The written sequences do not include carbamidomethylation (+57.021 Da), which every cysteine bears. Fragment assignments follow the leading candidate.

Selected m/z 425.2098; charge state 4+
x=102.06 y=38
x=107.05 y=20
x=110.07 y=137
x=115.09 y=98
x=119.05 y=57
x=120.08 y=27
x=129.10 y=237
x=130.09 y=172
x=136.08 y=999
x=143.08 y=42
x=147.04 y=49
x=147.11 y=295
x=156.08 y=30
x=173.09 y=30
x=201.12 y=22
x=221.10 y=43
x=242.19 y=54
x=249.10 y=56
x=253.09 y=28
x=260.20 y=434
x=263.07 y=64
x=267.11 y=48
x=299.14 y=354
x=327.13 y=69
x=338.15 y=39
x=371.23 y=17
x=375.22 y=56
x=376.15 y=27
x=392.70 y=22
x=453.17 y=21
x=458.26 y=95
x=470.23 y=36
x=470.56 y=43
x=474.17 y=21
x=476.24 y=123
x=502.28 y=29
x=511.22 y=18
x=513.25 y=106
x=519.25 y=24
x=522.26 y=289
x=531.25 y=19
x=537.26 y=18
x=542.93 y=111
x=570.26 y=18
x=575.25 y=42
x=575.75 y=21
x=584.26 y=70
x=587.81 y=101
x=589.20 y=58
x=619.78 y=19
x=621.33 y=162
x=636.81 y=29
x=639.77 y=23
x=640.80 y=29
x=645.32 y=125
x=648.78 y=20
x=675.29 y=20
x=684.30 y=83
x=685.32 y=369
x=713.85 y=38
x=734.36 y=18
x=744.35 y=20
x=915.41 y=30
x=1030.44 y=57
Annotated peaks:
* 147.11 = y1 +K
* 260.20 = y2 +I
* 502.28 = y8++
* 587.81 = y10++ +GN
* 645.32 = y11++ +N[Deamidated]
* 713.85 = y12++ +H
* 476.24 = y12+++
* 519.25 = y13+++ +E
* 542.93 = y14+++ +A
* 143.08 = b2 +AA
* 129.10 = y1-H2O
* 130.09 = y1-NH3
* 242.19 = y2-H2O
* 371.23 = y3-H2O
* 636.81 = y11-NH3++
* 115.09 = a2
* 338.15 = internal-AEH
* 453.17 = internal-AEHN[Deamidated]
* 102.06 = imm. E
* 110.07 = imm. H
Leading candidate: AAEHN[Deamidated]GNSERIEEIK (secure, 98%)
PTMs: deamidation on N5; Formula: C69H112N22O28; Theoretical neutral mass: 1696.8016 Da; Bonds covered: 8 of 14; Source protein: F-actin-uncapping protein LRRC16A (CARMIL1, Q5VZK9); Stretches of unproven order: G6-N7, S8-E13

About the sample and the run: Sample organism: Homo sapiens. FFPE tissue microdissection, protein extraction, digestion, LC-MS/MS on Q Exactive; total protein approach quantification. Sample details: material: colorectal tissue, microdissected cells (FFPE); clinical group: cancer. Enzyme used for proteolysis: trypsin. Fragmentation was done with HCD.